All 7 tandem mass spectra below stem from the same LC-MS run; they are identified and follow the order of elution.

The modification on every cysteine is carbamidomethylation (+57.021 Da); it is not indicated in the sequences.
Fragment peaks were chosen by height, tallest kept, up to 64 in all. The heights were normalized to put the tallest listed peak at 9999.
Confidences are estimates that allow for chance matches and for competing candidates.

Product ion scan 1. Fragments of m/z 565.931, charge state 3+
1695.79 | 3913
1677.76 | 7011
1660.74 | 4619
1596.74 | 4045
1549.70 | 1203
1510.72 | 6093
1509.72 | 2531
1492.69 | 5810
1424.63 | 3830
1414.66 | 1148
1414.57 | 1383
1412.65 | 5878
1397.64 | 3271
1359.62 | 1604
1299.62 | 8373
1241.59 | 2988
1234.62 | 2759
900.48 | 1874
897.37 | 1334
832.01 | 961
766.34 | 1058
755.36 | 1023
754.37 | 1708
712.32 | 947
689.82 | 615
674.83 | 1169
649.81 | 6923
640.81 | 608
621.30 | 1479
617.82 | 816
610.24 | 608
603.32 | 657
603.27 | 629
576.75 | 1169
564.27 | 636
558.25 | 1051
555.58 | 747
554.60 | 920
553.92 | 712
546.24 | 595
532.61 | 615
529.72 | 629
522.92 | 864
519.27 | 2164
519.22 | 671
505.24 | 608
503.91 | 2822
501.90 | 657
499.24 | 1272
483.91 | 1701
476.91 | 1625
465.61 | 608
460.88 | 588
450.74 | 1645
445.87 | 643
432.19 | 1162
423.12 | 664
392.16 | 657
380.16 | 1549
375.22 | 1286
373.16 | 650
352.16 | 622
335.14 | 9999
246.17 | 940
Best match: EGPNGGM[+15.9949]HPNKADEVK (confident)
Calculated mass: 1694.7682 Da; Observed mass: 1694.771 Da; Stretches of unproven order: G6-M7, P9-D13, E14-K16
Peaks accounted for: 649.81 y12^2; 1412.65 y13; 1492.69 y14-17; 1241.59 y11; 503.91 y14^3; 1234.62 y12-64; 1509.72 y14; 519.27 y9^2; 900.48 y8; 450.74 y8^2; 621.30 y11^2; 375.22 y3; 766.34 b15-18^2; 755.36 y14^2; 522.92 y15^3; 617.82 y12-64^2; 610.24 internal PNGGM[+15.9949]H; 640.81 y12-18^2

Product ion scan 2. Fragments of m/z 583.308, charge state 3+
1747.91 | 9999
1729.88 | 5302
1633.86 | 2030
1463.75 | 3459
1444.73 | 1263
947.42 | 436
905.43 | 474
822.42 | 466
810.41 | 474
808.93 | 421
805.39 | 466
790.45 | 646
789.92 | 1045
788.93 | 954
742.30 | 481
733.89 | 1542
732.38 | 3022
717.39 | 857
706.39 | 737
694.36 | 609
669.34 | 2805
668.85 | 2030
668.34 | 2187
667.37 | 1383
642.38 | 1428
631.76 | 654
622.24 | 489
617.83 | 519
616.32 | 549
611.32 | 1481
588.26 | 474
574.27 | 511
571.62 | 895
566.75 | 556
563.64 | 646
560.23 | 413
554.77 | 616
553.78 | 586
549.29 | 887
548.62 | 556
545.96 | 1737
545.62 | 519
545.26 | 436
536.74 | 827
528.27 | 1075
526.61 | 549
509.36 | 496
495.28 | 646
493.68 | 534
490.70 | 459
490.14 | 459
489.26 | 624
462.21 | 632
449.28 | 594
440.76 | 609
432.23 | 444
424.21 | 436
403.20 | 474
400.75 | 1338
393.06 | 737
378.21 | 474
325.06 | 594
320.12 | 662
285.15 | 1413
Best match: NGLKDCYVRPIAWR (confident)
Calculated mass: 1746.8988 Da; Observed mass: 1746.902 Da; Stretches of unproven order: C6-R9, P10-I11, W13-R14
Peaks accounted for: 1747.91 precursor; 1463.75 y11; 732.38 y11^2; 668.34 y10^2; 1633.86 y13; 642.38 y5; 285.15 b3; 528.27 b5; 788.93 y12^2; 440.76 y7-17^2; 694.36 b12^2; 553.78 b9^2; 432.23 y3; 545.26 b9-17^2; 808.93 y13-17^2

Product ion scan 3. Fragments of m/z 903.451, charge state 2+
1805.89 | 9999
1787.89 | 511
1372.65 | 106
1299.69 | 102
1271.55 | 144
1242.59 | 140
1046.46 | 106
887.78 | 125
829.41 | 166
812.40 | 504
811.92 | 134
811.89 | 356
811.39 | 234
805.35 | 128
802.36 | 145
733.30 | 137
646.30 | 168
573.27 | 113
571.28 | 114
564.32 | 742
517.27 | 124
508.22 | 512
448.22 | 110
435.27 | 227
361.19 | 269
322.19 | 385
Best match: ALHLEPVEIACGPEDR (probable)
Calculated mass: 1804.8778 Da; Observed mass: 1804.887 Da; Stretches of unproven order: A1-L2, P6-V7, E8-A10, G12-R16
Peaks accounted for: 1805.89 precursor; 564.32 b5; 812.40 y14^2+2i; 322.19 b3; 811.89 y14^2+i; 811.39 y14^2; 435.27 b4; 1242.59 y11; 733.30 y6; 573.27 y5; 1046.46 y9

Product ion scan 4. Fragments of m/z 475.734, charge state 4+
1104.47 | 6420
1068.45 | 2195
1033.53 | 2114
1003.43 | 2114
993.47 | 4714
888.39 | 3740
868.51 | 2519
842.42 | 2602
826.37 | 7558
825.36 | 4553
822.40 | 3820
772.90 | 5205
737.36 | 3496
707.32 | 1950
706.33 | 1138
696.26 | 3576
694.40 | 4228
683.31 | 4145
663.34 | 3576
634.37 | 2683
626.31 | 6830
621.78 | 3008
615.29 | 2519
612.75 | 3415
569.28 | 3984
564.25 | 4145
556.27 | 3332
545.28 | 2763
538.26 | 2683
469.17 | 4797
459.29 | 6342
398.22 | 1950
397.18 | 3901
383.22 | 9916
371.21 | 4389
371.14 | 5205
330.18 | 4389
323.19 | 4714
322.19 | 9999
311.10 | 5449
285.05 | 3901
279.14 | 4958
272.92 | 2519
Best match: VWLFLHTDDFAGDHAR (probable)
Calculated mass: 1898.9064 Da; Observed mass: 1898.907 Da; Stretches of unproven order: V1-H6, D9-F10, A11-D13, H14-R16
Peaks accounted for: 383.22 y3; 626.31 y6; 1104.47 y10; 888.39 y8; 612.75 y11-17^2; 1003.43 y9

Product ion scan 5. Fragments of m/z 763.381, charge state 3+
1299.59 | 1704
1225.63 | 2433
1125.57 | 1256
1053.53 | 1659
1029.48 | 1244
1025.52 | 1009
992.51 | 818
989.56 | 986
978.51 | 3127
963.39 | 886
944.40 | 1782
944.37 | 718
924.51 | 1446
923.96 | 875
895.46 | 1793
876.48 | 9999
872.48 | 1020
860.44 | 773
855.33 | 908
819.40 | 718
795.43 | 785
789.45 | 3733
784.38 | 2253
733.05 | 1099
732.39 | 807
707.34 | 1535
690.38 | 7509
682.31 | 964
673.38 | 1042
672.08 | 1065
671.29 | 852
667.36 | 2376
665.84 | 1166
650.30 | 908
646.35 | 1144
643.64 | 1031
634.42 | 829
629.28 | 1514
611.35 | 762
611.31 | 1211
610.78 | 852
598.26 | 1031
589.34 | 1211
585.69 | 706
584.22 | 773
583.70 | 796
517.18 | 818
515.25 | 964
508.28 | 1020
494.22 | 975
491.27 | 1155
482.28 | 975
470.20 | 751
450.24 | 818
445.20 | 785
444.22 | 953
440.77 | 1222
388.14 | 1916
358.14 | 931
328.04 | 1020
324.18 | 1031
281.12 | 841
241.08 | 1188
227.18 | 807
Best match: EEELQDEALQNISVTVSEVR (probable)
Calculated mass: 2287.1179 Da; Observed mass: 2287.121 Da; Stretches of unproven order: L4-Q5, D6-N11, V16-R20
Peaks accounted for: 876.48 y8; 690.38 y6; 789.45 y7; 388.14 b3; 1299.59 b11; 629.28 b5; 589.34 y5; 241.08 b2-18; 989.56 y9; 855.33 b7-18

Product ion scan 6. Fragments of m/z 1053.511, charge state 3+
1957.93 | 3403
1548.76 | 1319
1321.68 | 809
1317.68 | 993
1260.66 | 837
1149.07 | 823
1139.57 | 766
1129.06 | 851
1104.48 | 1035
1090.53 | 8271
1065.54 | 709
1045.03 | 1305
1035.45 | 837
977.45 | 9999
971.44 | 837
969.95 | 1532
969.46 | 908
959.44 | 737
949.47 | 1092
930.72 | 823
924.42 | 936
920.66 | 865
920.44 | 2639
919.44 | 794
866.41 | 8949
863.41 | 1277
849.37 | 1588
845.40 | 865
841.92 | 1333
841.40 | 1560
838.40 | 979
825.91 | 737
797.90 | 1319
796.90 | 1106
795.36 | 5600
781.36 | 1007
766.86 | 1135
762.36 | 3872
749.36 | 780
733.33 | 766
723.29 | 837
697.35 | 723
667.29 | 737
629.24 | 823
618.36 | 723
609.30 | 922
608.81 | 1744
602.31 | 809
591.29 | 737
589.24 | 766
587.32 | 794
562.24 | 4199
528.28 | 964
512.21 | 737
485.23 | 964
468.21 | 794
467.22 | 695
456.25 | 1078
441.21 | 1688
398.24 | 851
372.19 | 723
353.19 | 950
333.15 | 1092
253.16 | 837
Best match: QGIADYFAPASISSTTSGSGGILGGTSLGDDGAK (probable)
Calculated mass: 3157.5051 Da; Observed mass: 3157.511 Da; Stretches of unproven order: Q1-D5, Y6-F7, P9-S13, S14-T16, S17-S19, S27-L28, G29-K34
Peaks accounted for: 977.45 y11; 866.41 b8; 1090.53 y12; 795.36 b7; 562.24 y6; 762.36 y8; 920.44 y10; 849.37 b8-17; 1548.76 y18; 863.41 y9; 456.25 internal PASIS; 1104.48 b11-17; 1317.68 y15; 485.23 b5; 353.19 b4-17; 845.40 y9-18; 1260.66 y14; 602.31 y13^2; 468.21 b5-17; 919.44 y21^2; 959.44 y11-18; 372.19 y4-18; 467.22 b5-18

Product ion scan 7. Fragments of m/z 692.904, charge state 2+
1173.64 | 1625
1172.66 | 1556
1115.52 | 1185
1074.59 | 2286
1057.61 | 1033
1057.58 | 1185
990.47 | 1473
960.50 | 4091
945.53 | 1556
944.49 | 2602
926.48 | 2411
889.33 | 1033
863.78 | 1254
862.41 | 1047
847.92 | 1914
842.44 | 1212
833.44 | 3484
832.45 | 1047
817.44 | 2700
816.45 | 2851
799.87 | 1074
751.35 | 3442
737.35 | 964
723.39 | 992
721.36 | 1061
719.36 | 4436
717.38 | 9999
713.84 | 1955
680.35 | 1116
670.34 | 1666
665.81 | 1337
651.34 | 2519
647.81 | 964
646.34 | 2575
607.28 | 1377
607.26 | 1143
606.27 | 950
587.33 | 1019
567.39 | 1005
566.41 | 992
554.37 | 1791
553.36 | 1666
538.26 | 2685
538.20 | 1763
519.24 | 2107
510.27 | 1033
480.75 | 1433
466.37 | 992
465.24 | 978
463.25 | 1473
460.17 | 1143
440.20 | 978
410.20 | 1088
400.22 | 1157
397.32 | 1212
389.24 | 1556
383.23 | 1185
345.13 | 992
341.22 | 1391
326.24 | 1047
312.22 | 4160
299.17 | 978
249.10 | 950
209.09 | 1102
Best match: LVVLQLLSEGADK (confident)
Calculated mass: 1383.7973 Da; Observed mass: 1383.793 Da; Stretches of unproven order: L1-V2, E9-K13
Peaks accounted for: 719.36 y7; 312.22 b3; 960.50 y9; 519.24 y5; 1172.66 y11; 480.75 y9^2; 832.45 y8; 606.27 y6
Probable co-eluting peptide: TAHEVLAELGHNNDPLLQVAQELEK (4+), giving 538.26 b5; 646.34 y5; 717.38 y6; 816.45 y7

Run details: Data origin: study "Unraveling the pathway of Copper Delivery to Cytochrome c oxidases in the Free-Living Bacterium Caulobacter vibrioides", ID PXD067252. The biological source of the sample is Caulobacter vibrioides NA1000. Experimental condition: strain: NA1000; material: whole cells. The peptides result from digestion with trypsin. Acquisition was done on timsTOF Pro.